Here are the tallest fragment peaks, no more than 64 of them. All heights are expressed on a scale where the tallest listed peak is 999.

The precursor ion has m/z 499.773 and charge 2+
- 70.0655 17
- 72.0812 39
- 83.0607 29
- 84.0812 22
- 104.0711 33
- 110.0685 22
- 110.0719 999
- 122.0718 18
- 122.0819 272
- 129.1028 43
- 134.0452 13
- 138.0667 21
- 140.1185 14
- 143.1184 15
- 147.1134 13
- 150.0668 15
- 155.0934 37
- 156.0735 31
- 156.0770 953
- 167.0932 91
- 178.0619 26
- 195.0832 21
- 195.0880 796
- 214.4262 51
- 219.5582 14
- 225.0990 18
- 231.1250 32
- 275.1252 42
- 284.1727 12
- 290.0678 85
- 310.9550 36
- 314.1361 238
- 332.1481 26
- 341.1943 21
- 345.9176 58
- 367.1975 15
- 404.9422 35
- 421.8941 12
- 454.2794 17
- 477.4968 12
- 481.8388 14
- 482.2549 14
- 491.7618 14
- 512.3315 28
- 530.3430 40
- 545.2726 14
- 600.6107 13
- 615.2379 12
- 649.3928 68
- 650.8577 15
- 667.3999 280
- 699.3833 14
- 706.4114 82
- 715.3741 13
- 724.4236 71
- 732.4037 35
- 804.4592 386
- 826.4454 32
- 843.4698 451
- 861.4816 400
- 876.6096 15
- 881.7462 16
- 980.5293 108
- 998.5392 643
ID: HGHGRIGKH, 0.99
Mods: none | Intensity explained: 77% | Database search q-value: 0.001 | Protein's organism: Homo sapiens
Assignments:
156.08  y1
284.17  y2
341.19  y3
454.28  y4
667.40  y6
804.46  y7
861.48  y8
195.09  b2
332.15  b3
545.27  b5
715.37  b7
843.47  b8
138.07  y1-H2O
314.14  b3-H2O
826.45  b8-NH3
167.09  a2
998.54  precursor
84.08  imm. K-NH3
110.07  imm. H

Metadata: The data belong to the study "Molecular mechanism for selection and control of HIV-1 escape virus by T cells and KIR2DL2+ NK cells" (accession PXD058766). The study's record names Homo sapiens and Human immunodeficiency virus 1. The sample: strain: CD4.221-C*12:02; material: B lymphoblastoid cells; treatment: HIV-1 NL4-3 PolV472A infection; genotype: virus Pol V472A mutant; time: 3 days post infection; extract: HLA class I peptides (W6/32 immunoprecipitation); fraction: odd fraction pool. No protease step here; the peptides were measured undigested. These spectra were measured on Q Exactive HF.